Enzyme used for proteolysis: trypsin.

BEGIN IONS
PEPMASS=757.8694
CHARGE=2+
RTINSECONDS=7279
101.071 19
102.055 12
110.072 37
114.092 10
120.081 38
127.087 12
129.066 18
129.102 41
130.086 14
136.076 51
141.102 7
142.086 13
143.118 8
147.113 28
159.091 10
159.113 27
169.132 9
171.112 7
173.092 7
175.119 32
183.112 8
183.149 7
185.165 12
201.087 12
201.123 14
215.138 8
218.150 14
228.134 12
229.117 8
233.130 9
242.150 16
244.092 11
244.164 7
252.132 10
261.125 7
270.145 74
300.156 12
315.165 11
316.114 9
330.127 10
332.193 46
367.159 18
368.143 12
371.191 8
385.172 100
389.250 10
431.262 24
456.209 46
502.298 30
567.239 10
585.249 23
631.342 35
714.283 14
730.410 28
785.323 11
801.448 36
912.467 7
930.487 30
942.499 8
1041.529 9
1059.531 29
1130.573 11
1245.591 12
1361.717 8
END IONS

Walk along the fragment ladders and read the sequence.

The precursor is at m/z 757.8694, its charge is 2+, and its neutral mass is 1513.724 Da.

y series, read from the C-terminus, beginning at water plus a proton (19.018):
y1 147.113: +128.095 = K
y2 218.150: +71.037 = A
y3 332.193: +114.043 = N
y4 431.262: +99.069 = V
y5 502.298: +71.036 = A
y6 631.342: +129.044 = E
y7 730.410: +99.068 = V
y8 801.448: +71.038 = A
y9 930.487: +129.039 = E
y10 1059.531: +129.044 = E
y11 1130.573: +71.042 = A
y12 1245.591: +115.018 = D
Mass difference, last y ion to MH+: 269.14 = a gap of unknown composition

b series, N-terminal end first, starting from the mass of a proton (1.007):
b1 142.086: +141.079 = L/I with the terminal +27.99
b2 270.145: +128.059 = Q
b3 385.172: +115.027 = D
b4 456.209: +71.037 = A
b5 585.249: +129.040 = E
b7 785.323: +200.074 = possibly A + E (order not shown)

The spectrum is assigned to (+27.99)-LQDAEEAVEAVNAK, calculated mass 1513.726 Da. Telling L from I takes more than these masses.

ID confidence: good
Marked peaks:
- Imm-Q, 101.071
- Imm-E, 102.055
- a1+, 114.092
- y1-H2O+, 129.102
- y1-NH3+, 130.086
- b1+, 142.086
- int(AV-CO), 143.118
- y1+, 147.113
- int(AV), 171.112
- int(AE-CO), 173.092
- int(AE), 201.087
- y2-NH3+, 201.123
- y2+, 218.150
- int(VE), 229.117
- a2+, 242.150
- int(QD), 244.092
- b2-H2O+, 252.132
- b2+, 270.145
- int(EAV), 300.156
- y3-NH3+, 315.165
- int(DAE), 316.114
- int(AEE), 330.127
- y3+, 332.193
- b3-H2O+, 367.159
- b3-NH3+, 368.143
- int(AVEA), 371.191
- b3+, 385.172
- y4+, 431.262
- b4+, 456.209
- y5+, 502.298
- b5-H2O+, 567.239
- b5+, 585.249
- y6+, 631.342
- y7+, 730.410
- b7+, 785.323
- y8+, 801.448
- y9-H2O+, 912.467
- y9+, 930.487
- y10-H2O+, 1041.529
- y10+, 1059.531
- y11+, 1130.573
- y12+, 1245.591